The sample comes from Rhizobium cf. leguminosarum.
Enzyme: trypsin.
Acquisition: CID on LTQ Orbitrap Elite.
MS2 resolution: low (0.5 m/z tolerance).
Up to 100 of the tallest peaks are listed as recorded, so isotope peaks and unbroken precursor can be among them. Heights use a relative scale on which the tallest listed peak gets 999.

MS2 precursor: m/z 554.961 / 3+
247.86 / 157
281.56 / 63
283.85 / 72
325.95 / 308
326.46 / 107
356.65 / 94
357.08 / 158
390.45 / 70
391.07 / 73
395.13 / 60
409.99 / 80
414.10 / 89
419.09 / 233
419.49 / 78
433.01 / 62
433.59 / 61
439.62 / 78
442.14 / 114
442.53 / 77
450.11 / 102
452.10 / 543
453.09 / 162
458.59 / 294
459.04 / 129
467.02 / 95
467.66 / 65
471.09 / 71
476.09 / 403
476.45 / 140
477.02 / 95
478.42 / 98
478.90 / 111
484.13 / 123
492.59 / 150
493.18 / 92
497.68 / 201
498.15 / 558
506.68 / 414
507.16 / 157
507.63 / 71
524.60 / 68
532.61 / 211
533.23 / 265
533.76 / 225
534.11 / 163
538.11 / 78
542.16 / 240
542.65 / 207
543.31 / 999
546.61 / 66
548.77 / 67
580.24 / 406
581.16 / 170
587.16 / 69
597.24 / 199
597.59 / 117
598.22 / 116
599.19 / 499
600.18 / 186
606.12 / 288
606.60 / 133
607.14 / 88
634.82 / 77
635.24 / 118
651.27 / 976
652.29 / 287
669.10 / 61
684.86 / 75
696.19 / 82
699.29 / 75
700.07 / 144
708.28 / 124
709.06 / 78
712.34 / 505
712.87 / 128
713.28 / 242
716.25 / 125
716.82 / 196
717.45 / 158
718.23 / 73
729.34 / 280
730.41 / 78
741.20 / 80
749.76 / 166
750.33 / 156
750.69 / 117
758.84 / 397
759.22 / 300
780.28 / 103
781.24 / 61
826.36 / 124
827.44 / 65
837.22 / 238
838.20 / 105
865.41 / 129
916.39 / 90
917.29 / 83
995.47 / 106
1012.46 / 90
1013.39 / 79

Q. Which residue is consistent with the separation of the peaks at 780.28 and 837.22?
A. It works out to 56.94, which fits glycine (G) (residue mass 57.02).

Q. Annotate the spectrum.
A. 356.65 = b6(2+), 357.08 = b3, 395.13 = y3, 419.09 = y8(2+), 442.14 = b8(2+), 452.10 = y4, 453.09 = y4 isotope, 476.09 = y9(2+), 506.68 = b9(2+), 532.61 = y10(2+), 542.16 = b10(2+), 580.24 = y5, 581.16 = y5 isotope, 599.19 = b5, 600.18 = b5 isotope, 606.12 = b11(2+), 634.82 = b12(2+), 651.27 = y6, 652.29 = y6 isotope, 699.29 = b13-H2O(2+), 708.28 = b13(2+), 712.34 = b6, 758.84 = b14(2+), 780.28 = y7, 781.24 = y7 isotope, 826.36 = b7, 827.44 = b7 isotope, 837.22 = y8, 838.20 = y8 isotope, 865.41 = b8-H2O, 1012.46 = b9

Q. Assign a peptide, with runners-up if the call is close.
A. KLDEILNGEAQGFTK
P(correct): 99%

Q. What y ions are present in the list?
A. y3, y4, y5, y6, y7, y8, y9 and y10.

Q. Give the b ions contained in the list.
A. b3, b5, b6, b7, b8, b9, b10, b11, b12, b13 and b14.

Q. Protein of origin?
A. Small ribosomal subunit protein uS2 (rpsB, B5ZN83, Rhizobium leguminosarum), residues 118 to 132 (shared; other genes: 1).